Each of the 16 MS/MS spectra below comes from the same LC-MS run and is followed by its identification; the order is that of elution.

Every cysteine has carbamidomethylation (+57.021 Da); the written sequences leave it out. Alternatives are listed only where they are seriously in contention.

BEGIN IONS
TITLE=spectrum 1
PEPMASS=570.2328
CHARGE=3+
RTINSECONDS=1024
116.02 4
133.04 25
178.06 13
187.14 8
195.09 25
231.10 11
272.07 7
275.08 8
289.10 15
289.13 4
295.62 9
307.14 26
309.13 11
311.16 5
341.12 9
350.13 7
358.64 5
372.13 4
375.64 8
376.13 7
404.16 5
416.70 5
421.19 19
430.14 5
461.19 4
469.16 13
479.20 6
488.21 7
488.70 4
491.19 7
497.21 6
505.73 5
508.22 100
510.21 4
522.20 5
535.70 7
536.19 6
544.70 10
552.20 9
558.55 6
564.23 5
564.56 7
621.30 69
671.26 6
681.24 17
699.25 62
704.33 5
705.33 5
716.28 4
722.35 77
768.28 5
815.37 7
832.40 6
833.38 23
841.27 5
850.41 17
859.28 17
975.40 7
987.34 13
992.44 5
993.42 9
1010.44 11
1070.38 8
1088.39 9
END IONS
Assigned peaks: y2 307.14, y3 421.19, y4 508.22, y5 621.30, y5++ 311.16, y6 722.35, y7 850.41, y8 1010.44, y8++ 505.73, b2 195.09, b3 309.13, b4 469.16, b6 699.25, b6++ 350.13, b7 859.28, b7++ 430.14, b8 987.34, b9 1088.39, b9++ 544.70, y3-NH3 404.16, y4-NH3 491.19, y6-NH3 705.33, y7-H2O 832.40, y7-NH3 833.38, y7-H2O++ 416.70, y8-NH3 993.42, y8-NH3++ 497.21, b5-H2O 552.20, b6-H2O 681.24, b6-H2O++ 341.12, b7-H2O 841.27, b9-H2O 1070.38, b9-H2O++ 535.70, b9-NH3++ 536.19, p-H2O+++ 564.23, int TE 231.10, int NC 275.08, int CQ 289.10, int NCT 376.13, imm. C(cam) 133.04, p-H2O+++ isotope 564.56
Peptide call: GHNCTECQTLSNCK
Confidence: 0.99
Other possibilities: none in contention
Chemical formula: C64H105N23O26S3
Bonds covered: 10 of 13
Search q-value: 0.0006
Order not shown by the fragments: G1-H2, T5-E6, C13-K14

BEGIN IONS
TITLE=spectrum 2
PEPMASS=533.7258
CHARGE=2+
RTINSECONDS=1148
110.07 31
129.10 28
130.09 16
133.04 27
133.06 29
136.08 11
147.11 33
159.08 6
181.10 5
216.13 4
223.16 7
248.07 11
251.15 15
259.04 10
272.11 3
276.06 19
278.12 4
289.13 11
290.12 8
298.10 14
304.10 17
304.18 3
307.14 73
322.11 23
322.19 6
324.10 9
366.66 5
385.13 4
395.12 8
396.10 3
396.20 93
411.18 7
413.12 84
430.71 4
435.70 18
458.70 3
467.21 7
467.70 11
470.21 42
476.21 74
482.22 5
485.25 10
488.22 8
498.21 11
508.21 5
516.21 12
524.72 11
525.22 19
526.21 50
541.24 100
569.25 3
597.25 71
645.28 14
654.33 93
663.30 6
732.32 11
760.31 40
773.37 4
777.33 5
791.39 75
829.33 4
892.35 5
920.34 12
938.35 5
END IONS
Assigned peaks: y1 147.11, y2 307.14, y3 470.21, y4 541.24, y5 654.33, y6 791.39, y6++ 396.20, y7++ 476.21, b2 276.06, b3 413.12, b4 526.21, b5 597.25, b6 760.31, b7 920.34, y1-H2O 129.10, y1-NH3 130.09, y2-H2O 289.13, y2-NH3 290.12, y7-NH3++ 467.70, a2 248.07, a3 385.13, a4 498.21, a5 569.25, a6 732.32, a7 892.35, p-H2O++ 524.72, p-NH3++ 525.22, int HL-CO 223.16, int HL 251.15, int CH 298.10, int HLA 322.19, int YC 324.10, int CHL 411.18, int CHLA 482.22, int HLAY 485.25, imm. H 110.07, imm. C(cam) 133.04, imm. Y 136.08
Peptide call: DCHLAYCK
Confidence: 0.99
Other possibilities: none in contention
Chemical formula: C44H67N13O14S2
Bonds covered: 7 of 7
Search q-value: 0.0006
Order not shown by the fragments: none

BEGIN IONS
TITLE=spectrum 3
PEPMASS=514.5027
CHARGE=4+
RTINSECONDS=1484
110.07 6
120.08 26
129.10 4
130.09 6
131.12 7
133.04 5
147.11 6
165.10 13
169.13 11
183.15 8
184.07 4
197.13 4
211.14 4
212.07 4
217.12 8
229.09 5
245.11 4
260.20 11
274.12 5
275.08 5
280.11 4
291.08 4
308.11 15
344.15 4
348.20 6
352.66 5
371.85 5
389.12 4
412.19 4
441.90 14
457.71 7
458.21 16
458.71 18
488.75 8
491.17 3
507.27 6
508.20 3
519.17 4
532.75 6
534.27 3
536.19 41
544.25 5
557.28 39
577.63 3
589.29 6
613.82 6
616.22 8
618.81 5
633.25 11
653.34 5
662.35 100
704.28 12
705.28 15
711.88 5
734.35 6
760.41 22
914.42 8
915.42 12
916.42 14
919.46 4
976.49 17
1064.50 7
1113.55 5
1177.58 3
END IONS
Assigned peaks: y1 147.11, y2 260.20, y7 734.35, y9 919.46, y10 976.49, y10++ 488.75, y11 1113.55, y11++ 557.28, y11+++ 371.85, y12++ 613.82, y13++ 662.35, y13+++ 441.90, y14++ 711.88, y15++ 760.41, y15+++ 507.27, b2 308.11, b4 536.19, b5 633.25, y1-H2O 129.10, y1-NH3 130.09, y13-H2O++ 653.34, b4-NH3 519.17, b5-NH3 616.22, a2 280.11, a4 508.20, int PV-CO 169.13, int PL-CO 183.15, int PV 197.13, int PL 211.14, int NN 229.09, int CN 275.08, int PLH 348.20, int CNN 389.12, imm. H 110.07, imm. F 120.08, imm. C(cam) 133.04
Peptide call: FCNNPVPLHGGKGCAGEIK
Confidence: 0.99
Other possibilities: none in contention
Chemical formula: C88H139N27O26S2
Bonds covered: 11 of 18
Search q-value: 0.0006
Order not shown by the fragments: F1-C2, G11-K12, G13-E17

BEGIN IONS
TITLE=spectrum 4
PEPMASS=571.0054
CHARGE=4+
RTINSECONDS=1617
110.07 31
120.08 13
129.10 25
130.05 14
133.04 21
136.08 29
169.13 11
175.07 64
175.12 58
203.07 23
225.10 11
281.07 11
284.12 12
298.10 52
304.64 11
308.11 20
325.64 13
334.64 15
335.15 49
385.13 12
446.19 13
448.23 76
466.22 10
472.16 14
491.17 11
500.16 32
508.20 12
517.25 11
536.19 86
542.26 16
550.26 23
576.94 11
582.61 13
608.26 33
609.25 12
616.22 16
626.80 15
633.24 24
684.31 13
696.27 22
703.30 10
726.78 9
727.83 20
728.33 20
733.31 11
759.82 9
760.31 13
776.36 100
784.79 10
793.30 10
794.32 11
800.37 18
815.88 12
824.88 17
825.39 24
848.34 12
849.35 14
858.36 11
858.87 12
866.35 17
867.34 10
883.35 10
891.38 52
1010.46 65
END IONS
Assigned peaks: y9 1010.46, y12++ 626.80, y13++ 684.31, y14++ 727.83, y15++ 776.36, y16++ 824.88, y16+++ 550.26, y17+++ 582.61, b2 308.11, b4 536.19, b5 633.24, y1-H2O 129.10, y16-H2O++ 815.88, b5-NH3 616.22, int PSDGGK 542.26, imm. F 120.08, imm. C(cam) 133.04, imm. Y 136.08, y14++ isotope 728.33, y16++ isotope 825.39
Peptide call: FCNNPPPSDGGKPCSGYGLEK
Confidence: 0.90
Other possibilities: none in contention
Chemical formula: C97H145N27O33S2
Bonds covered: 8 of 20
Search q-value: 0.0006
Taxon: Lepeophtheirus salmonis
Order not shown by the fragments: F1-C2, G10-K12, P13-K21

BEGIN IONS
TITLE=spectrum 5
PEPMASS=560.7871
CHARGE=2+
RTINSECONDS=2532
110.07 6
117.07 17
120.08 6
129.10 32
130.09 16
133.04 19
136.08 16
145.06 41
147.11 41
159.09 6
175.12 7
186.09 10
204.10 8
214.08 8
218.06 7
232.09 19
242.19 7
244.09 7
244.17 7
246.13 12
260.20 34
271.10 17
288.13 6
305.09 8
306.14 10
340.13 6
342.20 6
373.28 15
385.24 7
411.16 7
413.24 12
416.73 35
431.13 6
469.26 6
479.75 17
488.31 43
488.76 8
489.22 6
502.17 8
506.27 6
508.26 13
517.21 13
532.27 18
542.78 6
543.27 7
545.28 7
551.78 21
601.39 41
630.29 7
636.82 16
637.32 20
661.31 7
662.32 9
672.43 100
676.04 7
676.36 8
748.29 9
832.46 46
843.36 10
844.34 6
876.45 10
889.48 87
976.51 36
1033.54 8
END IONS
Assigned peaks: y1 147.11, y2 260.20, y3 373.28, y4 488.31, y5 601.39, y6 672.43, y7 832.46, y7++ 416.73, y8 889.48, y9 976.51, y9++ 488.76, y10 1033.54, b2 145.06, b3 232.09, b8 748.29, y1-H2O 129.10, y1-NH3 130.09, y2-H2O 242.19, y9-H2O++ 479.75, y10-H2O++ 508.26, b3-H2O 214.08, b4-H2O 271.10, b5-H2O 431.13, b6-H2O 502.17, b9-H2O 843.36, a2 117.07, a3 204.10, p-H2O++ 551.78, int GC 218.06, int SGC 305.09, int IDI 342.20, int AIDI 413.24, imm. C(cam) 133.04
Peptide call: SGSGCAIDILK
Confidence: 0.99
Other possibilities: none in contention
Chemical formula: C46H81N13O17S
Bonds covered: 10 of 10
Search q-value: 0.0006
Order not shown by the fragments: none

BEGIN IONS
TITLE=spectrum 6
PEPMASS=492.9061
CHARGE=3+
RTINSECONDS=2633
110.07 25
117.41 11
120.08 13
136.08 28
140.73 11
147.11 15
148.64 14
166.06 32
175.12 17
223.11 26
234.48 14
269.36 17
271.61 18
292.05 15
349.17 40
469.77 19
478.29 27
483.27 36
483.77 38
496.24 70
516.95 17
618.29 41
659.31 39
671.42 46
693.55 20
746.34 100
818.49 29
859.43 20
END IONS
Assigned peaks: y1 147.11, y3 349.17, y4 496.24, y5 659.31, y6 746.34, y7 859.43, b5 618.29, imm. F 120.08, imm. Y 136.08
Peptide call: NM(ox)DKIISYFSDK
Confidence: 0.99
Other possibilities: none in contention
Chemical formula: C65H101N15O22S
Bonds covered: 6 of 11
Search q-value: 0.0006
Taxon: Lepeophtheirus salmonis
Order not shown by the fragments: N1-I5, S10-D11

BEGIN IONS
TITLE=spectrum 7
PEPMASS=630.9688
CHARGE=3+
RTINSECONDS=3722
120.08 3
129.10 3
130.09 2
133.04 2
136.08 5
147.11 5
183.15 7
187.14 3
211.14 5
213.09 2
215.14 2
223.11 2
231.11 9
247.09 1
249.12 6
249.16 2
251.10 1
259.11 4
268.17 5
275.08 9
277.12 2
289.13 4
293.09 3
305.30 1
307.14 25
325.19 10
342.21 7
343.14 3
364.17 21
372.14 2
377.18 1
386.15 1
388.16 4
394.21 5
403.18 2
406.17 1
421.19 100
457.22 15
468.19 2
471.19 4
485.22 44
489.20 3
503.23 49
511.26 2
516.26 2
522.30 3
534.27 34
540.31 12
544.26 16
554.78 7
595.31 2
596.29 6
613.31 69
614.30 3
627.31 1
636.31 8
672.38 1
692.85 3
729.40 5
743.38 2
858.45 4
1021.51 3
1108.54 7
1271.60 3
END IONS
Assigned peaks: y1 147.11, y4++ 268.17, y5 672.38, y6 729.40, y7 858.45, y8 1021.51, y8++ 511.26, y9 1108.54, y9++ 554.78, y10 1271.60, y10++ 636.31, y11++ 692.85, y12++ 743.38, b2 277.12, y1-H2O 129.10, y1-NH3 130.09, y10-H2O++ 627.31, b2-H2O 259.11, b4-H2O 489.20, a2 249.12, imm. F 120.08, imm. Y 136.08
Peptide call: EFETLYSYEGHQFIK
Confidence: 0.90
Other possibilities: none in contention
Chemical formula: C89H123N19O27
Bonds covered: 11 of 14
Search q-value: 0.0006
Taxon: Lepeophtheirus salmonis
Order not shown by the fragments: E1-F2, Q12-I14

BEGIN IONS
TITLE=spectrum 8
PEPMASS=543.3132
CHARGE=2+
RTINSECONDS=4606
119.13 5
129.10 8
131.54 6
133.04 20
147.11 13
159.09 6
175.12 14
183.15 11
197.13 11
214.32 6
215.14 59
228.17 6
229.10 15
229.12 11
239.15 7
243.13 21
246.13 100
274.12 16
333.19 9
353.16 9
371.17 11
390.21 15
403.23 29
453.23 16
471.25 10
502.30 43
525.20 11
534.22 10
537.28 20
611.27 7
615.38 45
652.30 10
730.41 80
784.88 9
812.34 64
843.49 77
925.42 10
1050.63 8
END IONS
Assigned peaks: y1 175.12, y3 403.23, y4 502.30, y5 615.38, y6 730.41, y7 843.49, b2 243.13, b4 471.25, b4-H2O 453.23, a2 215.14
Peptide call: EILDLVLDR
Confidence: 0.99
Other possibilities: none in contention
Chemical formula: C48H84N12O16
Bonds covered: 6 of 8
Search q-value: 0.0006
Taxon: Lepeophtheirus salmonis
Order not shown by the fragments: E1-I2, L7-D8
Likely also present: CICDFGWK, 2+, precursor 543.23. Ions: y1 147.11, b2 274.12, y2 333.19, y3 390.21, y4 537.28, y6 812.34, y7 925.42

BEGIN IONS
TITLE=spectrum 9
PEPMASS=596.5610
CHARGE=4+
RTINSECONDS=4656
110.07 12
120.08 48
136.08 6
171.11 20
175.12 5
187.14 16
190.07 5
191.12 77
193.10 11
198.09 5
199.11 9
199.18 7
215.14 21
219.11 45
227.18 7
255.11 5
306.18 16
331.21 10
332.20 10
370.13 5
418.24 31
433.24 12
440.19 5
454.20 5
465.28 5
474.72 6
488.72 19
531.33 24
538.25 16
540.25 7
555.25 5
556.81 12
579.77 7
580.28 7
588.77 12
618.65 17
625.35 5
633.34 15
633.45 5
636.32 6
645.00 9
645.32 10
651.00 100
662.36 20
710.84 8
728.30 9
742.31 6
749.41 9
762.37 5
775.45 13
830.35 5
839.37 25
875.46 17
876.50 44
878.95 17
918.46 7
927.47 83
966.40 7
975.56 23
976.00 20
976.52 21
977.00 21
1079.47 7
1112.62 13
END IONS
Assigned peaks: y1 175.12, y3 331.21, y4 418.24, y5 531.33, y6 662.36, y7 775.45, y8 876.50, y9 975.56, y10 1112.62, y10++ 556.81, y11++ 625.35, y13++ 749.41, y16++ 878.95, y17++ 927.47, y17+++ 618.65, y18++ 976.00, y18+++ 651.00, b2 219.11, b3 332.20, b4 433.24, b12++ 636.32, y17-H2O++ 918.46, a2 191.12, int TP-CO 171.11, int IT-CO 187.14, int TP 199.11, int IT 215.14, imm. H 110.07, imm. F 120.08
Peptide call: AFITPPGSDTFHHVTLMLSGVR
Confidence: 0.99
Other possibilities: none in contention
Chemical formula: C108H167N29O30S
Bonds covered: 16 of 21
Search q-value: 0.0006
Order not shown by the fragments: A1-F2, G7-D9, T10-F11, G20-V21

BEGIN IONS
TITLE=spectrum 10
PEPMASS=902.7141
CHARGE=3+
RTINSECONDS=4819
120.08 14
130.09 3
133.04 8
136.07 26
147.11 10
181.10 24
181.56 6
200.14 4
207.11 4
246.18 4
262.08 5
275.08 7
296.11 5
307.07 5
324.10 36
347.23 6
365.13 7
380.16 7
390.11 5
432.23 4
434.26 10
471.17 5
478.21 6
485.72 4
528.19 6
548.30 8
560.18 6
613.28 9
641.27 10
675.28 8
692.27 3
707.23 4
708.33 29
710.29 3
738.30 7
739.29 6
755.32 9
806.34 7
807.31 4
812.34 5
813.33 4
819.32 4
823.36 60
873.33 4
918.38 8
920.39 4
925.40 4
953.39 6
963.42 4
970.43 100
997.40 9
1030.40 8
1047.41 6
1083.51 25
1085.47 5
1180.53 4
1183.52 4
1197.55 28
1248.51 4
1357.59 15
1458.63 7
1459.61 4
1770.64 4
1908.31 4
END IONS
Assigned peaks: y1 147.11, y2 246.18, y3 347.23, y4 434.26, y5 548.30, y6 708.33, y7 823.36, y8 970.43, y8++ 485.72, y9 1083.51, y10 1197.55, y11 1357.59, y12 1458.63, b2 324.10, b3 471.17, b4 528.19, b5 641.27, b6 755.32, b7 918.38, b8 1047.41, y1-NH3 130.09, y7-NH3 806.34, y10-NH3 1180.53, b6-NH3 738.30, b8-NH3 1030.40, a2 296.11, a5 613.28, int TC 262.08, int CN 275.08, int CFG 365.13, int CFGL 478.21, imm. F 120.08, imm. C(cam) 133.04, imm. Y 136.07
Peptide call: YCFGLNYESNTCNLFDCNSTVK
Confidence: 0.99
Other possibilities: none in contention
Chemical formula: C115H168N30O40S3
Bonds covered: 19 of 21
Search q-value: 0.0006
Order not shown by the fragments: Y1-C2, S9-N10

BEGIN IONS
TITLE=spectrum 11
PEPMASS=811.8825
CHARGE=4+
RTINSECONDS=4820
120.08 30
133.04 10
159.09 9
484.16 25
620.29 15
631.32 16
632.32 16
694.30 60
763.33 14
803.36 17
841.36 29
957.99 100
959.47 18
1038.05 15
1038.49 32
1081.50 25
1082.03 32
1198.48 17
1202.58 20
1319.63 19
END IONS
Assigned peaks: y4 620.29, y10 1319.63, y16++ 957.99, y18++ 1081.50, y21++ 1202.58, b4 484.16, b6 694.30, b7 841.36, imm. F 120.08, imm. C(cam) 133.04, imm. W 159.09
Peptide call: HCGEPLFGGQSCPGNITIEKDVIDCWVR
Confidence: 0.90
Other possibilities: none in contention
Chemical formula: C139H214N40O44S3
Bonds covered: 7 of 27
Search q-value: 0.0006
Order not shown by the fragments: H1-E4, P5-L6, G8-Q10, S11-C12, P13-I18, E19-D24, C25-R28

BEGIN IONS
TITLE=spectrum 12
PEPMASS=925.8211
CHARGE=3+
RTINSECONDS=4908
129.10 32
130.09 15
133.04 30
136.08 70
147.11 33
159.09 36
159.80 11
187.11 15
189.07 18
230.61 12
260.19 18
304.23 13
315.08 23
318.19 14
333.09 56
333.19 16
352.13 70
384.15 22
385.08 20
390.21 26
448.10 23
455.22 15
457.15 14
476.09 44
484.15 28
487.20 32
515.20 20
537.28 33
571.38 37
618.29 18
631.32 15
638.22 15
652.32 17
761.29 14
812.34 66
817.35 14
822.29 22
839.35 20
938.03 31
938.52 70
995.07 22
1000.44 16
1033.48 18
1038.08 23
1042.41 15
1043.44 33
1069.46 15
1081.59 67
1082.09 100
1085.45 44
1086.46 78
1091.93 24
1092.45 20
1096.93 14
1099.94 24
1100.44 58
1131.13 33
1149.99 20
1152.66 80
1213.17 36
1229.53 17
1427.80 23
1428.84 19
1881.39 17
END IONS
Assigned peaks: y1 147.11, y2 260.19, y5 571.38, y10 1152.66, y17++ 938.03, y19++ 1038.08, y20++ 1081.59, y21++ 1131.13, b2 189.07, b3 352.13, b4 515.20, y1-H2O 129.10, y1-NH3 130.09, a4 487.20, int GYY 384.15, imm. Y 136.08, y20++ isotope 1082.09
Peptide call: MGYYVSSIGGAYVFKPLNQEPTILK
Confidence: 0.90
Other possibilities: none in contention
Chemical formula: C130H199N29O36S
Bonds covered: 10 of 24
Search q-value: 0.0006
Order not shown by the fragments: M1-G2, S7-I8, G9-K15, P16-E20, P21-I23

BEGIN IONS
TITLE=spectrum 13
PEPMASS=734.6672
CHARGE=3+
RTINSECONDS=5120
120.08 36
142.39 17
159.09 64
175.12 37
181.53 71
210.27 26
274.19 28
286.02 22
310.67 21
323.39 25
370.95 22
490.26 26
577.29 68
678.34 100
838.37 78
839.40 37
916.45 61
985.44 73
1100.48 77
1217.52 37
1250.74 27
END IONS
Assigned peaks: y1 175.12, y2 274.19, y4 490.26, y5 577.29, y6 678.34, y7 838.37, y8 985.44, y9 1100.48, b8 916.45, imm. F 120.08, imm. W 159.09
Peptide call: DKDVLMDVWDFCTSSEVR
Confidence: 0.99
Other possibilities: none in contention
Chemical formula: C94H144N24O33S2
Bonds covered: 9 of 17
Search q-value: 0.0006
Order not shown by the fragments: D1-V8, S15-E16

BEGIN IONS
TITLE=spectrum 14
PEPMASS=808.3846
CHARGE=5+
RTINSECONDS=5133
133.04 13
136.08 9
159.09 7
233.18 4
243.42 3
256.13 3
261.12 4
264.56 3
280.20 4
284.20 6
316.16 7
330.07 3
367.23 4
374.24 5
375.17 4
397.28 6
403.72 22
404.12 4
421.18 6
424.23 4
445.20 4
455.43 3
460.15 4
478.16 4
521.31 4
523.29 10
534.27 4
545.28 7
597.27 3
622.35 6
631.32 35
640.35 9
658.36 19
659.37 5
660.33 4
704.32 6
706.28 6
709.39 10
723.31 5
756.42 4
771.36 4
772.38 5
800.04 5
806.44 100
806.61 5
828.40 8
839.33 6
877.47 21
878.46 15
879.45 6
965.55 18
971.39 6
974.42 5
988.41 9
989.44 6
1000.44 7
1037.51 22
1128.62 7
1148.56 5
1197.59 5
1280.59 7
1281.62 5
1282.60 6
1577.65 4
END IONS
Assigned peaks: y3 374.24, y4 521.31, y5 622.35, y6 709.39, y7 806.44, y7++ 403.72, y8 877.47, y9 1037.51, y11 1280.59, b3 284.20, b4 397.28, b6 658.36, b9 965.55, b10 1128.62, y10-NH3 1148.56, b6-H2O 640.35, int PTG 256.13, int LTC 375.17, int DQC 404.12, int TDLD 445.20, int CTTD 478.16, int PTGPAV 523.29, imm. C(cam) 133.04, imm. Y 136.08
Peptide call: IGLLTCPPIYNGEGCPTGPAVCTTDLDQCAPSTFNLK
Confidence: 0.90
Other possibilities: none in contention
Chemical formula: C173H273N45O58S4
Bonds covered: 13 of 36
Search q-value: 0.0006
Order not shown by the fragments: I1-L3, T5-C6, P7-I9, N11-L26, D27-Q28, N35-K37

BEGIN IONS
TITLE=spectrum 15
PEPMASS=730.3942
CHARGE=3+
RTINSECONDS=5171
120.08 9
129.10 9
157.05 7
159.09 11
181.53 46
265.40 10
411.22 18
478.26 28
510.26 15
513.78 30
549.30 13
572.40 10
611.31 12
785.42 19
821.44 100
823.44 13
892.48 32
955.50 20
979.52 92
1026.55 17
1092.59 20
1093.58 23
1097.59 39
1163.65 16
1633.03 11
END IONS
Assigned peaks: y4 510.26, y5 611.31, y7 821.44, y7++ 411.22, y8 892.48, y9 979.52, y10 1092.59, y11 1163.65, b7 785.42, b9 955.50, b9++ 478.26, b10 1026.55, b10++ 513.78, b11 1097.59, b11++ 549.30, y1-H2O 129.10, imm. F 120.08, y10 isotope 1093.58
Peptide call: ELKGEDLLGAALSAPLTSFEK
Confidence: 0.90
Other possibilities: none in contention
Chemical formula: C98H161N23O33
Bonds covered: 9 of 20
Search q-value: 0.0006
Taxon: Lepeophtheirus salmonis
Order not shown by the fragments: E1-L7, L8-G9, P15-L16, S18-K21

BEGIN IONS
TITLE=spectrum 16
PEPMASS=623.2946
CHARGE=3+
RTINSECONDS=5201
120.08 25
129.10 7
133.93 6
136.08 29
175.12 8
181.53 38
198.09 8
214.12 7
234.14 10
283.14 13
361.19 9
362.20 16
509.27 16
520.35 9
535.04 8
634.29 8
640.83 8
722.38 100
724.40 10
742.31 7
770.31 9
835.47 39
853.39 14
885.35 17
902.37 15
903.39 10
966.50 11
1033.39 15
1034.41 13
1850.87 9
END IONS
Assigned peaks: y2 234.14, y3 362.20, y4 509.27, y6 722.38, y7 835.47, y8 966.50, b7 902.37, y1-H2O 129.10, b6-H2O 770.31, b7-NH3 885.35, a2 283.14, int VN 214.12, int VNF 361.19, imm. F 120.08, imm. Y 136.08
Peptide call: FYNDFTNMLVNFQSK
Confidence: 0.90
Other possibilities: none in contention
Chemical formula: C86H122N20O25S
Bonds covered: 6 of 14
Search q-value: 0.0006
Taxon: Lepeophtheirus salmonis
Order not shown by the fragments: F1-N7, V10-N11, S14-K15

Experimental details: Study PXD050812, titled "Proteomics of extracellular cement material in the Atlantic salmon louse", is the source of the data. Sample: Lepeophtheirus salmonis. The sample: material: cement (egg string material); time: adult female; extract: SDS-PAGE gel band at 100 kDa. The digesting enzyme was trypsin. Instrument and fragmentation method: Orbitrap Eclipse, HCD.